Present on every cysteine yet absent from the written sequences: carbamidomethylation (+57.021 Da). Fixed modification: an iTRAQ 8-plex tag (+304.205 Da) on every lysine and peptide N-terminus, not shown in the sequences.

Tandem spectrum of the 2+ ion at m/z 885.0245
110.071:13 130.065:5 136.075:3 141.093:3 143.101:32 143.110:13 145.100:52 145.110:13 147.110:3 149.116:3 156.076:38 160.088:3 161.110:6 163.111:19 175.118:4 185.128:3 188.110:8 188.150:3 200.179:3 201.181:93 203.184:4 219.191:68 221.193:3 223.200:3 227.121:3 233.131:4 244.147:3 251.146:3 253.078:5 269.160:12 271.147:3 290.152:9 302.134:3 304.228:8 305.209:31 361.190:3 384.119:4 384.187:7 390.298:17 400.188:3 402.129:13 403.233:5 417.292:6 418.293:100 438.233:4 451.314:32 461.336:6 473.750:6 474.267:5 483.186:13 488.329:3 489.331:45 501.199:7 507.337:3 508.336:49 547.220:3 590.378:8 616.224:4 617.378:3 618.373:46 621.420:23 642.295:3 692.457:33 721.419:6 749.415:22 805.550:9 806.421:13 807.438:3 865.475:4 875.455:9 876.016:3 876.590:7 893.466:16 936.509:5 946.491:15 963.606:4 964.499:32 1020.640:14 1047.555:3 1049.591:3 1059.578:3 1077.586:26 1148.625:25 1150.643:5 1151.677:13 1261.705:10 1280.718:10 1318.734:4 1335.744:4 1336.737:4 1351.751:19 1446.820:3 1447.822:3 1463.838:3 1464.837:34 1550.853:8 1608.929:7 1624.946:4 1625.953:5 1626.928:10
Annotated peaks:
ion	m/z
y(1) +K	451.314
y(2) +G	508.336
y(3) +L	621.420
y(4) +A	692.457
y(5) +I	805.550
y(6) +A	876.590
y(7) +S	963.606
y(8) +G	1020.640
y(9) +M	1151.677
y(10) +E	1280.718
y(11) +A	1351.751
b(1) +L	418.293
b(2) +A	489.331
b(3) +E	618.373
b(4) +M	749.415
b(5) +G	806.421
b(6) +S	893.466
b(7) +A	964.499
b(8) +I	1077.586
b(9) +A	1148.625
b(10) +L	1261.705
b(11) +G	1318.734
b(6)-H2O	875.455
b(7)-H2O	946.491
b(8)-H2O	1059.578
a(1)	390.298
a(2)	461.336
a(3)	590.378
a(4)	721.419
a(6)	865.475
a(7)	936.509
a(8)	1049.591
prec-H2O²⁺	876.016
int AI	185.128
intact tag	305.209
Matches: {"LAEMGSAIALGK": "confident, 99%"}
Formula: C64[13C]14H137N19[15N]2O22S | Theoretical neutral mass: 1768.0378 Da | Intensity explained: 51% | Backbone bonds with an ion: 11 of 11 | Measured neutral mass: 1768.034 Da

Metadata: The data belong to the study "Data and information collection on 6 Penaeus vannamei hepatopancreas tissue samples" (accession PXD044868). Sample origin: Penaeus vannamei. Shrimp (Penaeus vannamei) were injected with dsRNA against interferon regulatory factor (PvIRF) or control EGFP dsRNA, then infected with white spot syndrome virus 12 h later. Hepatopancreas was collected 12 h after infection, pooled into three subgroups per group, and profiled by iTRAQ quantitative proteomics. Sample details: material: hepatopancreas; treatment: white spot syndrome virus infection; time: 12 h post infection. Enzyme used for proteolysis: trypsin. MS/MS acquired on Q Exactive HF.